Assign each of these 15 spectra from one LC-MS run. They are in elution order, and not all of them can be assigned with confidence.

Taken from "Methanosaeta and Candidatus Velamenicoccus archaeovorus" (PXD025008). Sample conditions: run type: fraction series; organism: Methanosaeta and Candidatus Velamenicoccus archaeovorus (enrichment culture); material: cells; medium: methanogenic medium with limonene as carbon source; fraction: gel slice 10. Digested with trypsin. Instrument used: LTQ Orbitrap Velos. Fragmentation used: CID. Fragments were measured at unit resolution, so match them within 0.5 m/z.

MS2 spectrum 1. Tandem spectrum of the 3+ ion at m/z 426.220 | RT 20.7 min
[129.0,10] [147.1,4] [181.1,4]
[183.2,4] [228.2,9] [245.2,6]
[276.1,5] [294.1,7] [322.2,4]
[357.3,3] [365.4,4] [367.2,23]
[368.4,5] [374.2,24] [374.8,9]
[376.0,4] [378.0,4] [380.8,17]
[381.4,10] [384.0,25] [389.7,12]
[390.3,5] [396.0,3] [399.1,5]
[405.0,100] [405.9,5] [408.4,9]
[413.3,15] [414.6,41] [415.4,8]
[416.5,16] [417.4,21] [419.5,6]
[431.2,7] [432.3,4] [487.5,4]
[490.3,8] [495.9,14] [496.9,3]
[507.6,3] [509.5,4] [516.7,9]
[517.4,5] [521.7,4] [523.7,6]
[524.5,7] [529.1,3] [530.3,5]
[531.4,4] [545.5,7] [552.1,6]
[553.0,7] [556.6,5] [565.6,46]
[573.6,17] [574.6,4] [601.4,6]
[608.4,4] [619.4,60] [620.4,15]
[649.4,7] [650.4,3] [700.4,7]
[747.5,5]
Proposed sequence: M(ox)PADVKETLEK
Match probability: 99%
PTMs: oxidation on M1
Calculated monoisotopic mass: 1275.6381 Da
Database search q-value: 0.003
Assigned peaks: [(129.0, "y1-H2O"), (147.1, "y1"), (245.2, "b2"), (276.1, "y2"), (374.2, "y6++"), (413.3, "b4-H2O"), (431.2, "b4"), (490.3, "y4"), (516.7, "y9++"), (530.3, "b5"), (565.6, "y10++"), (619.4, "y5"), (620.4, "y5 M+1"), (747.5, "y6")]

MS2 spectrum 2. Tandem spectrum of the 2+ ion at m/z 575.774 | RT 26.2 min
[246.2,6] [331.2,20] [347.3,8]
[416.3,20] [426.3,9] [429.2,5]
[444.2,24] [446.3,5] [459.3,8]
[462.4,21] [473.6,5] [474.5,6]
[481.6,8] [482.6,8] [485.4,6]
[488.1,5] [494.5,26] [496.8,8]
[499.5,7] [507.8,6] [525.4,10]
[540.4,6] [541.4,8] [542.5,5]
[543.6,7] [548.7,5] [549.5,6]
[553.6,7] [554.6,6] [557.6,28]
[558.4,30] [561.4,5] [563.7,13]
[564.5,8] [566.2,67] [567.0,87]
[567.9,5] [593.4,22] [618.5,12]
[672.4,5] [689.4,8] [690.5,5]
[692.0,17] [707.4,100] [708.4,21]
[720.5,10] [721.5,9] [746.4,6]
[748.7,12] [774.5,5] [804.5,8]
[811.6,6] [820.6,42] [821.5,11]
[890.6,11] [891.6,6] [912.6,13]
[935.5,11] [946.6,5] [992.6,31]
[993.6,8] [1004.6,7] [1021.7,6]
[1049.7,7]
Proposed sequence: TGGDINMDTVK
Match probability: 99%
PTMs: none
Calculated monoisotopic mass: 1149.5336 Da
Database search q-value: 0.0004
Assigned peaks: [(246.2, "y2"), (331.2, "b4"), (347.3, "y3"), (416.3, "a5"), (426.3, "b5-H2O"), (444.2, "b5"), (462.4, "y4"), (525.4, "y10++"), (540.4, "b6-H2O"), (541.4, "b6-NH3"), (558.4, "b6"), (567.0, "p-H2O++"), (593.4, "y5"), (672.4, "b7-NH3"), (707.4, "y6"), (708.4, "y6 M+1"), (804.5, "b8"), (820.6, "y7"), (821.5, "y7 M+1"), (935.5, "y8"), (992.6, "y9"), (993.6, "y9 M+1"), (1004.6, "b10"), (1049.7, "y10")]

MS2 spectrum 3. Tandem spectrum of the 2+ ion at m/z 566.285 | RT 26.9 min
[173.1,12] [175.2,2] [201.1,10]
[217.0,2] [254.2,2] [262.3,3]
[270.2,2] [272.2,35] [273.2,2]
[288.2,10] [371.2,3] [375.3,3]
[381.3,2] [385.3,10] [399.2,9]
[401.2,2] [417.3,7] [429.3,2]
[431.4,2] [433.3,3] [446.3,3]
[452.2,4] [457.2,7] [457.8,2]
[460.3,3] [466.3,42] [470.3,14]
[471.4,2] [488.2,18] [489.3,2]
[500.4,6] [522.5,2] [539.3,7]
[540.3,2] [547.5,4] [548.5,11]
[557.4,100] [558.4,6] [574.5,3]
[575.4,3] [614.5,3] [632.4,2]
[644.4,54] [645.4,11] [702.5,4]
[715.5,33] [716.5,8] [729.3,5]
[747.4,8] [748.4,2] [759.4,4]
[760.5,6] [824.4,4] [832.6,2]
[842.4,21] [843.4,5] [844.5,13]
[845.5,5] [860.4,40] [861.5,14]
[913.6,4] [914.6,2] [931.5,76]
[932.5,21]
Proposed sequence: SISEASGDIPR
Match probability: 99%
PTMs: none
Calculated monoisotopic mass: 1130.5568 Da
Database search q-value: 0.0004
Assigned peaks: [(173.1, "a2"), (175.2, "y1"), (201.1, "b2"), (254.2, "y2-H2O"), (270.2, "b3-H2O"), (272.2, "y2"), (288.2, "b3"), (385.3, "y3"), (399.2, "b4-H2O"), (417.3, "b4"), (460.3, "a5"), (466.3, "y9++"), (470.3, "b5-H2O"), (471.4, "b5-H2O M+1"), (488.2, "b5"), (489.3, "b5 M+1"), (500.4, "y4"), (539.3, "y5-H2O"), (575.4, "b6"), (632.4, "b7"), (644.4, "y6"), (645.4, "y6 M+1"), (715.5, "y7"), (716.5, "y7 M+1"), (729.3, "b8-H2O"), (747.4, "b8"), (748.4, "b8 M+1"), (842.4, "b9-H2O"), (843.4, "b9-H2O M+1"), (844.5, "y8"), (845.5, "y8 M+1"), (860.4, "b9"), (861.5, "b9 M+1"), (931.5, "y9"), (932.5, "y9 M+1")]

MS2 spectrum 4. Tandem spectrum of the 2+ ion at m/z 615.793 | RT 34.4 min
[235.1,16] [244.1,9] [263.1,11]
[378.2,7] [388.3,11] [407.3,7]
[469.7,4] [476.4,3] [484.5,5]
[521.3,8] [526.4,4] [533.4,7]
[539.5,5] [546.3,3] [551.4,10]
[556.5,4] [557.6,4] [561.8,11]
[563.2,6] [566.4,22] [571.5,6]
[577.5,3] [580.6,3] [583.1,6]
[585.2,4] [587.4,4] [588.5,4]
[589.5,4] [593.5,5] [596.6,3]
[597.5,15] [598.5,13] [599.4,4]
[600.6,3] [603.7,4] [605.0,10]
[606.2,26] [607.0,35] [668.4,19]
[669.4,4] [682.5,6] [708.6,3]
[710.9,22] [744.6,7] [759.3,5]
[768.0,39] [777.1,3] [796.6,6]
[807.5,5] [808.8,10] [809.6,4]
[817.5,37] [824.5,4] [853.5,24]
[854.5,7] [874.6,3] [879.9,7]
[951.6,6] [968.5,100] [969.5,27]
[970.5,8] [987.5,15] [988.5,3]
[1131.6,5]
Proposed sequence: VYDGQFNYPK
Match probability: 99%
PTMs: none
Calculated monoisotopic mass: 1229.5717 Da
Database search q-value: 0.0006
Assigned peaks: [(235.1, "a2"), (244.1, "y2"), (263.1, "b2"), (378.2, "b3"), (521.3, "y4"), (546.3, "b5-NH3"), (563.2, "b5"), (566.4, "y9++"), (607.0, "p-H2O++"), (668.4, "y5"), (669.4, "y5 M+1"), (796.6, "y6"), (824.5, "b7"), (853.5, "y7"), (854.5, "y7 M+1"), (968.5, "y8"), (969.5, "y8 M+1"), (987.5, "b8"), (988.5, "b8 M+1"), (1131.6, "y9")]

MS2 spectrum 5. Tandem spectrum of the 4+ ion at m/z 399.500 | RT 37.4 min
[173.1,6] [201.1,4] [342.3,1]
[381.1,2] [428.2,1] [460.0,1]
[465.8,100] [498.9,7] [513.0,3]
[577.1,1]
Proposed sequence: TVLEKPIKPDTLLK
Match probability: 90%
PTMs: none
Calculated monoisotopic mass: 1593.9705 Da
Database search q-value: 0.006
Assigned peaks: [(173.1, "a2"), (201.1, "b2"), (465.8, "y12+++"), (498.9, "y13+++"), (513.0, "y9++")]

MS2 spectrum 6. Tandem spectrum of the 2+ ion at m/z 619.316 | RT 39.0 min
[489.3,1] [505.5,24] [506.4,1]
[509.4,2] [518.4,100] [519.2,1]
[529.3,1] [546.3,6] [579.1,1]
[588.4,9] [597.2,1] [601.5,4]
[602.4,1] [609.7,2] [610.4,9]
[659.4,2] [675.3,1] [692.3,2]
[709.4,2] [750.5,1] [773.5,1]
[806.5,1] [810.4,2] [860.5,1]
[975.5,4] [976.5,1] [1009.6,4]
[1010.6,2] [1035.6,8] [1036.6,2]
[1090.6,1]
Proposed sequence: TTPGATGFIGMGK
Match probability: 90%
PTMs: none
Calculated monoisotopic mass: 1236.6173 Da
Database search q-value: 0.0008
Assigned peaks: [(505.5, "y5"), (506.4, "y5 M+1"), (509.4, "y11-H2O++"), (518.4, "y11++"), (529.3, "b6"), (610.4, "p-H2O++"), (810.4, "y8"), (1035.6, "y11"), (1036.6, "y11 M+1")]

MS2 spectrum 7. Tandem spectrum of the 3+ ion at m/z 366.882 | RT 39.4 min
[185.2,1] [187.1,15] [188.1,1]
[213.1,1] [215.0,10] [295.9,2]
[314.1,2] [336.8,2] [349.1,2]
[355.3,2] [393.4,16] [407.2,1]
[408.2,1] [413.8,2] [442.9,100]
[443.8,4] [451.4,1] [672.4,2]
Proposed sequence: DVVIVAAHFK
Match probability: 90%
PTMs: none
Calculated monoisotopic mass: 1097.6233 Da
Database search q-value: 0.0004
Assigned peaks: [(187.1, "a2"), (215.0, "b2"), (314.1, "b3"), (336.8, "y6++"), (393.4, "y7++"), (442.9, "y8++"), (672.4, "y6")]

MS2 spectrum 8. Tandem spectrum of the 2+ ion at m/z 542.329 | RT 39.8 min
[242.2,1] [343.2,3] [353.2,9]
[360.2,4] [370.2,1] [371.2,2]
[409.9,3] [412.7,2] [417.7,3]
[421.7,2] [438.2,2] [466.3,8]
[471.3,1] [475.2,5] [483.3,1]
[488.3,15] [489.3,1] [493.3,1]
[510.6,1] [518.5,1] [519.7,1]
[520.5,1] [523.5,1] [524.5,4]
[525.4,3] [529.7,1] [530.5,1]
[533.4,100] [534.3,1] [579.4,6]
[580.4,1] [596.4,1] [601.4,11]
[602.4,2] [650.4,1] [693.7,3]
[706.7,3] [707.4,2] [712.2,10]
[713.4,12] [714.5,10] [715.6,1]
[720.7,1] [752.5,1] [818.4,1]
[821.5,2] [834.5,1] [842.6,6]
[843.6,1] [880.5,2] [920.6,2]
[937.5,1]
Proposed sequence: QLQLLQNVK
Match probability: 99%
PTMs: none
Calculated monoisotopic mass: 1082.6448 Da
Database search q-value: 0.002
Assigned peaks: [(343.2, "y3-NH3"), (353.2, "b3-NH3"), (360.2, "y3"), (421.7, "y7++"), (466.3, "b4-NH3"), (488.3, "y4"), (489.3, "y4 M+1"), (533.4, "p-H2O++"), (579.4, "b5-NH3"), (580.4, "b5-NH3 M+1"), (601.4, "y5"), (602.4, "y5 M+1"), (714.5, "y6"), (715.6, "y6 M+1"), (842.6, "y7"), (843.6, "y7 M+1"), (920.6, "b8-NH3")]

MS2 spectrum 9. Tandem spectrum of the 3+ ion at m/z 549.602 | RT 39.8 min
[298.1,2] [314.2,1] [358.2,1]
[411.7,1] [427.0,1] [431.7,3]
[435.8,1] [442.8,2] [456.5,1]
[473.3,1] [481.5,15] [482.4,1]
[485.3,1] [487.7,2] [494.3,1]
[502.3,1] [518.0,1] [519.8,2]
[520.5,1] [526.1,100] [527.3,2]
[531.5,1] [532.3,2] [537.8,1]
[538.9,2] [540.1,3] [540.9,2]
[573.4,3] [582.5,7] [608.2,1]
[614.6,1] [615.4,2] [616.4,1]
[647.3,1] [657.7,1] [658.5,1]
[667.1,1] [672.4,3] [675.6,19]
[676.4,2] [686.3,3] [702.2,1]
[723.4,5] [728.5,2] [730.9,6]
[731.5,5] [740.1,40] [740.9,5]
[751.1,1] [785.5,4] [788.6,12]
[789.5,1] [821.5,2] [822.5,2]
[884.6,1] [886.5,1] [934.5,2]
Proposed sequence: APEWSDVSKEELEK
Match probability: 99%
PTMs: none
Calculated monoisotopic mass: 1645.7835 Da
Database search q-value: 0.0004
Assigned peaks: [(431.7, "y7++"), (481.5, "y8++"), (526.1, "y13+++"), (538.9, "y9++"), (573.4, "y10-H2O++"), (582.5, "y10++"), (675.6, "y11++"), (730.9, "y12-H2O++"), (740.1, "y12++"), (785.5, "b7"), (788.6, "y13++")]

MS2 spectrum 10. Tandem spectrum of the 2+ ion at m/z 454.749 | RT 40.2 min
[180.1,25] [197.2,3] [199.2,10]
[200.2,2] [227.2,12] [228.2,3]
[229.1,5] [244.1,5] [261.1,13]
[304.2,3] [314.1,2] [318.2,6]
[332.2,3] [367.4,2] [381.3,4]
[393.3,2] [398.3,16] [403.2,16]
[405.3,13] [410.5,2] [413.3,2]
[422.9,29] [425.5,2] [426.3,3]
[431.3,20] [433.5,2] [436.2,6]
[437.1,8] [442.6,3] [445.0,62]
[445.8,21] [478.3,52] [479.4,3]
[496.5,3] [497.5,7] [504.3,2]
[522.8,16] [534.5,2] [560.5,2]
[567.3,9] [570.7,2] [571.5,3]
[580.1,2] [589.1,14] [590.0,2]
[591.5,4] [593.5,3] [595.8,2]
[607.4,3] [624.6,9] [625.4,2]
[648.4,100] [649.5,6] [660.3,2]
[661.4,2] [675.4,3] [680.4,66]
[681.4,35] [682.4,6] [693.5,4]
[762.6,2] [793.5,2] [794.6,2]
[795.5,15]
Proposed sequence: LM(ox)GIPFSK
Match probability: 99%
PTMs: oxidation on M2
Calculated monoisotopic mass: 907.4837 Da
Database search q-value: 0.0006
Assigned peaks: [(261.1, "b2"), (318.2, "b3"), (381.3, "y3"), (398.3, "y7++"), (403.2, "a4"), (413.3, "b4-H2O"), (431.3, "b4"), (478.3, "y4"), (479.4, "y4 M+1"), (591.5, "y5"), (648.4, "y6"), (649.5, "y6 M+1"), (675.4, "b6"), (762.6, "b7"), (795.5, "y7")]

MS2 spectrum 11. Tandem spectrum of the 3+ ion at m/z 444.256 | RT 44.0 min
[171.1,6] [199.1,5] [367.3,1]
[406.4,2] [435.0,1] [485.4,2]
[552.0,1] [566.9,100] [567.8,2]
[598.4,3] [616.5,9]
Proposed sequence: VVYSHFPIQLK
Match probability: 90%
PTMs: none
Calculated monoisotopic mass: 1329.7445 Da
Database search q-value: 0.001
Assigned peaks: [(171.1, "a2"), (199.1, "b2"), (485.4, "y8++"), (566.9, "y9++"), (598.4, "y5"), (616.5, "y10++")]

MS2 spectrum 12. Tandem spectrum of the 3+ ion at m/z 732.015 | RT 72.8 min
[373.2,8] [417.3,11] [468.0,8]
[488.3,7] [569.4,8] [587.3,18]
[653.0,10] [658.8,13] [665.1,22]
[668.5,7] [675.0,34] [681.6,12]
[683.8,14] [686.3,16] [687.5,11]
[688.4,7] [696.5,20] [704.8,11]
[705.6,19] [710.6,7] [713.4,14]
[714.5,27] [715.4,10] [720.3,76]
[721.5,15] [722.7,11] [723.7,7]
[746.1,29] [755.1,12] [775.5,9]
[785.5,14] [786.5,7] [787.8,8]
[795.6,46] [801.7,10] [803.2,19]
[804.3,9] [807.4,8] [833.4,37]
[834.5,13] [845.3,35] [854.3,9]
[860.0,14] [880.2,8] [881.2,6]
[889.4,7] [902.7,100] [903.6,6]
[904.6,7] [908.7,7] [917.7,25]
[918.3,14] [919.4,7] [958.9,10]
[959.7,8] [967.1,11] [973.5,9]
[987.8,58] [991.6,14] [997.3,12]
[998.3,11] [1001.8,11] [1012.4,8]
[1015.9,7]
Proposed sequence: DSGLDVVVSEMAGTPNFEQAK
Match probability: 90%
PTMs: none
Calculated monoisotopic mass: 2193.0260 Da
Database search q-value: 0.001
Assigned peaks: [(373.2, "b4"), (417.3, "y7++"), (468.0, "y8++"), (488.3, "b5"), (569.4, "b6-H2O"), (587.3, "b6"), (668.5, "b7-H2O"), (681.6, "b14++"), (686.3, "b7"), (705.6, "y13++"), (755.1, "y14++"), (785.5, "b8"), (786.5, "b8 M+1"), (795.6, "y15-H2O++"), (833.4, "y7"), (834.5, "y7 M+1"), (902.7, "y17-H2O++"), (987.8, "y19-H2O++"), (991.6, "y9")]

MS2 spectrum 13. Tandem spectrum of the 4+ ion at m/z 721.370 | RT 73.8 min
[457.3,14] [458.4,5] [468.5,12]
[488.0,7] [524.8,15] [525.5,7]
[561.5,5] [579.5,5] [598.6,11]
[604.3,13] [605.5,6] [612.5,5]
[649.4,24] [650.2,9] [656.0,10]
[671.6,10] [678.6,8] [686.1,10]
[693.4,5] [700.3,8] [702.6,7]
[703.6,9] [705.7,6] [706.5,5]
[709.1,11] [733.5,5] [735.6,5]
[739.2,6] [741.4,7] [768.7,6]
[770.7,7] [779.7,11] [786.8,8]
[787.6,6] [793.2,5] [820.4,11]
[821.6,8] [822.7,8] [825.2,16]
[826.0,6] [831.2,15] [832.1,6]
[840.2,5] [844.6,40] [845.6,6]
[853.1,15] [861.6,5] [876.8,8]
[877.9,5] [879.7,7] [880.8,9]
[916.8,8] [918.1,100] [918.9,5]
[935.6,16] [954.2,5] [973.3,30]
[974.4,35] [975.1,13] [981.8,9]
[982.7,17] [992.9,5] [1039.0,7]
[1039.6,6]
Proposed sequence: RPLLVVGAELFDDPVM(ox)FDKM(ox)IEMGK
Match probability: 45%
Competing matches: RPLLVVGAELFDDPVMFDKM(ox)IEM(ox)GK (25%); RPLLVVGAELFDDPVM(ox)FDKMIEM(ox)GK (20%)
Assigned peaks, assuming the first: [(468.5, "b9++"), (524.8, "b10++"), (579.5, "b5"), (598.6, "b11++"), (656.0, "b12++"), (735.6, "b7"), (786.8, "y13++"), (844.6, "y14++"), (918.1, "y15++"), (935.6, "b9"), (974.4, "y16++"), (1039.0, "y17++")]

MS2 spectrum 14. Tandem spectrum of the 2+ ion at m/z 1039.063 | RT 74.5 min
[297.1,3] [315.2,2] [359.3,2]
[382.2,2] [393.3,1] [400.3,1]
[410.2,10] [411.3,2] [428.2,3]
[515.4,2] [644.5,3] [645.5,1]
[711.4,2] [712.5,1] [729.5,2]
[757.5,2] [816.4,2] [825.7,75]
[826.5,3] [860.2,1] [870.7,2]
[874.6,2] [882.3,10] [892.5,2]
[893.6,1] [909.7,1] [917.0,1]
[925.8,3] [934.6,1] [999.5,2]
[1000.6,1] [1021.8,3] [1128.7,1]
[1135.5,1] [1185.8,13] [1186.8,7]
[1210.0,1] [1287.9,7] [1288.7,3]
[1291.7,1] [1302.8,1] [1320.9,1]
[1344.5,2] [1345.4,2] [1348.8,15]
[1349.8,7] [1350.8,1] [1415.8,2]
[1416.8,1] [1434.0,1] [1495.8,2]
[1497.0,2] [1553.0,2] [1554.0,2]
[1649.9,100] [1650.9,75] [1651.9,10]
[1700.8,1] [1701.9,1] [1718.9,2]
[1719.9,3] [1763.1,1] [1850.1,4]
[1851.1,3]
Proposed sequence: VQSIPGFYGEELIEGVVIK
Match probability: 99%
PTMs: none
Calculated monoisotopic mass: 2076.1143 Da
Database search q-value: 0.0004
Assigned peaks: [(297.1, "b3-H2O"), (315.2, "b3"), (359.3, "y3"), (410.2, "b4-H2O"), (428.2, "b4"), (515.4, "y5"), (644.5, "y6"), (645.5, "y6 M+1"), (711.4, "b7-H2O"), (729.5, "b7"), (757.5, "y7"), (825.7, "y15++"), (874.6, "b8-H2O"), (882.3, "y16++"), (892.5, "b8"), (893.6, "b8 M+1"), (925.8, "y17++"), (1185.8, "y11"), (1186.8, "y11 M+1"), (1348.8, "y12"), (1349.8, "y12 M+1"), (1415.8, "b13-H2O"), (1495.8, "y13"), (1497.0, "y13 M+1"), (1553.0, "y14"), (1554.0, "y14 M+1"), (1649.9, "y15"), (1650.9, "y15 M+1"), (1718.9, "b16"), (1850.1, "y17"), (1851.1, "y17 M+1")]

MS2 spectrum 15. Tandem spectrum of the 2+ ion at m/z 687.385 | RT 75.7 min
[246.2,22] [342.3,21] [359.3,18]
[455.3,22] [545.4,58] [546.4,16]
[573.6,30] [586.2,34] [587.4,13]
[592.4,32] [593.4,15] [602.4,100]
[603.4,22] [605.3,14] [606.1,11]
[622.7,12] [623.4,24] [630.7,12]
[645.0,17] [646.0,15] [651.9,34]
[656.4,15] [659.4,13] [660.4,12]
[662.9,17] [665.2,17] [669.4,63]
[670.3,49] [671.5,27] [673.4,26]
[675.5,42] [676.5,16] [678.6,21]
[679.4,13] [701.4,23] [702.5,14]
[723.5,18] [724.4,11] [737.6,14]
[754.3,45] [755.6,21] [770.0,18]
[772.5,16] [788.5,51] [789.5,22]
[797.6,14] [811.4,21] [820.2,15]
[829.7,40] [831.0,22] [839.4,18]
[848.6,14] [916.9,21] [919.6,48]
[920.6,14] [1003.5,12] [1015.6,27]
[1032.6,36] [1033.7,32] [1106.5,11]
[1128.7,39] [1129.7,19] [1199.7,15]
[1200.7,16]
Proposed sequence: DLILMSVGWLAR
Match probability: 99%
PTMs: none
Calculated monoisotopic mass: 1372.7537 Da
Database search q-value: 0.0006
Assigned peaks: [(246.2, "y2"), (342.3, "b3"), (359.3, "y3"), (455.3, "b4"), (545.4, "y4"), (546.4, "y4 M+1"), (573.6, "y10++"), (602.4, "y5"), (603.4, "y5 M+1"), (673.4, "b6"), (678.6, "p-H2O++"), (701.4, "y6"), (772.5, "b7"), (788.5, "y7"), (789.5, "y7 M+1"), (919.6, "y8"), (920.6, "y8 M+1"), (1015.6, "b9"), (1032.6, "y9"), (1128.7, "b10"), (1129.7, "b10 M+1"), (1199.7, "b11")]